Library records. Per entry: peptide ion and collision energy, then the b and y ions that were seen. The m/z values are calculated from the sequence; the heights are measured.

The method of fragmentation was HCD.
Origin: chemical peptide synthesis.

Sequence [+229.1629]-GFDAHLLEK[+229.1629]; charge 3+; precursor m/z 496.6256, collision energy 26
366.247 2 y4^2
376.276 14 y1
379.195 100 b5^2
434.776 6 y5^2
435.737 49 b6^2
470.295 28 y6^2
492.279 14 b7^2
505.318 42 y2
549.287 33 b3
556.801 7 b8^2
618.402 59 y3
620.324 35 b4
731.486 25 y4
757.383 10 b5

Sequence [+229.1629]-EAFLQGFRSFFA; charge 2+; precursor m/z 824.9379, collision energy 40
237.123 29 y2
359.213 100 b1
430.250 77 b2
577.318 97 b3
589.830 17 b8^2
627.325 6 y5
633.346 6 b9^2
690.402 53 b4
706.880 6 b10^2
774.393 6 y6
818.461 39 b5
831.415 19 y7
875.482 37 b6
959.473 12 y8
1072.557 11 y9
1219.626 16 y10
1290.663 21 y11

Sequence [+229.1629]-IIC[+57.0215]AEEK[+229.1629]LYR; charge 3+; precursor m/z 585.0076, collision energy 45
175.119 100 y1
338.182 18 y2
343.254 94 b1
404.766 10 y4^2
451.266 13 y3
456.338 61 b2
469.287 10 y5^2
533.808 2 y6^2
569.327 3 y7^2
616.369 45 b3
649.342 8 y8^2
651.878 17 b7^2
687.406 28 b4
705.884 11 y9^2
708.420 3 b8^2
789.952 4 b9^2
808.524 6 y4
816.449 22 b5
937.567 6 y5
945.491 17 b6
1066.609 5 y6
1137.646 9 y7
1297.677 13 y8
1410.761 6 y9

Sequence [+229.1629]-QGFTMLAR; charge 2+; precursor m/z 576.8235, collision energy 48
175.119 100 y1
246.156 11 y2
358.229 31 b1
359.240 9 y3
415.250 38 b2
490.281 8 y4
562.319 50 b3
591.328 5 y5
663.366 63 b4
738.397 2 y6
794.407 14 b5
795.418 13 y7
907.491 2 b6

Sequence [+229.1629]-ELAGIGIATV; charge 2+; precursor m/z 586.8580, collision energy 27
118.086 7 y1
219.134 51 y2
290.171 9 y3
472.297 4 b2
543.334 5 b3
573.361 2 y6
600.355 27 b4
701.419 3 y8
713.440 25 b5
770.461 100 b6
814.503 4 y9
883.545 50 b7
954.582 44 b8

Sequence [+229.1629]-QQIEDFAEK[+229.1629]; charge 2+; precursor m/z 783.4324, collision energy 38
358.229 100 b1
376.276 78 y1
486.287 92 b2
505.318 42 y2
576.355 31 y3
599.371 32 b3
723.424 66 y4
728.414 29 b4
838.451 21 y5
843.441 77 b5
967.493 28 y6
990.509 20 b6
1061.547 14 b7
1080.578 13 y7
1190.589 13 b8
1208.636 13 y8

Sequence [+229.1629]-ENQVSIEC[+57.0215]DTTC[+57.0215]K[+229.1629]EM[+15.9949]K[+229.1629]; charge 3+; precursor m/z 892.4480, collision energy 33
359.213 59 b1
376.276 39 y1
473.256 29 b2
505.309 8 y4^2
523.311 20 y2
585.325 12 y5^2
601.314 71 b3
635.849 10 y6^2
652.354 14 y3
686.372 100 y7^2
700.383 73 b4
743.886 5 y8^2
787.415 42 b5
823.901 24 y9^2
888.423 15 y10^2
900.499 31 b6
944.965 3 y11^2
988.481 27 y12^2
1009.612 3 y4
1012.495 19 b13^2
1029.541 29 b7
1038.015 12 y13^2
1077.016 31 b14^2
1159.066 12 y15^2
1169.642 5 y5
1189.572 5 b8
1304.599 36 b9

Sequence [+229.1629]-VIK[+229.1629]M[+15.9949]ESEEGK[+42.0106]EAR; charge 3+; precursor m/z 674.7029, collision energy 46
175.119 77 y1
246.156 97 y2
329.239 100 b1
375.199 7 y3
400.294 17 b3^2
442.323 40 b2
545.304 4 y4
602.326 48 y5
731.368 20 y6
860.411 12 y7
947.443 23 y8
1076.485 14 y9

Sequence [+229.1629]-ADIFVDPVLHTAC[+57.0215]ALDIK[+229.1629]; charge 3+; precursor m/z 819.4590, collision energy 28
376.276 51 y1
416.234 10 b2
489.360 32 y2
604.387 21 y3
629.345 42 y9^2
668.877 38 b10^2
676.387 9 b4
685.887 15 y10^2
717.471 20 y4
719.401 44 b11^2
754.919 24 b12^2
775.455 20 b5
783.947 98 y12^2
788.508 14 y5
834.935 19 b13^2
870.453 19 b14^2
890.482 100 b6
926.995 14 b15^2
948.539 32 y6
984.509 25 b16^2
1019.576 35 y7
1041.051 9 b17^2
1086.603 15 b8
1120.623 36 y8
1199.687 24 b9
1257.682 14 y9

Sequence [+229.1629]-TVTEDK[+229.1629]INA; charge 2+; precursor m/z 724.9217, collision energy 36
331.218 79 b1
430.286 59 b2
531.334 19 b3
566.834 69 b6^2
623.376 49 b7^2
660.377 23 b4
674.440 90 y4
680.398 59 b8^2
775.404 100 b5
789.467 27 y5
918.509 16 y6
1019.557 34 y7
1118.625 23 y8

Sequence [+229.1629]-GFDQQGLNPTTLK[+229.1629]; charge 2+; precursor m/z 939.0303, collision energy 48
287.192 32 b1
376.276 35 y1
434.260 18 b2
489.360 11 y2
549.287 100 b3
590.407 9 y3
677.346 20 b4
691.455 3 y4
788.508 9 y5
805.404 16 b5
862.426 21 b6
975.510 4 b7
1089.553 5 b8

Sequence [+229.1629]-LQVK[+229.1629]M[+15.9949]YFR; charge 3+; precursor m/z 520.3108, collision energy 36
175.119 100 y1
322.187 9 y2
343.254 31 b1
464.323 100 b4^2
471.313 40 b2
537.841 37 b5^2
570.381 11 b3
608.839 11 y7^2
619.373 31 b6^2
692.907 23 b7^2

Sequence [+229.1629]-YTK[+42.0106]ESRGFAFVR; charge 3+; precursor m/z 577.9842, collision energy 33
175.119 59 y1
274.187 4 y2
332.697 3 b3^2
393.234 9 b1
397.218 1 b4^2
421.256 8 y3
426.746 2 y7^2
470.262 100 y8^2
492.293 11 y4
494.281 8 b2
518.785 15 b6^2
547.296 4 b7^2
619.836 3 y10^2
620.830 8 b8^2
639.361 7 y5
656.348 32 b9^2
664.387 15 b3
670.359 7 y11^2
696.383 31 y6
729.883 47 b10^2
779.417 24 b11^2
793.429 39 b4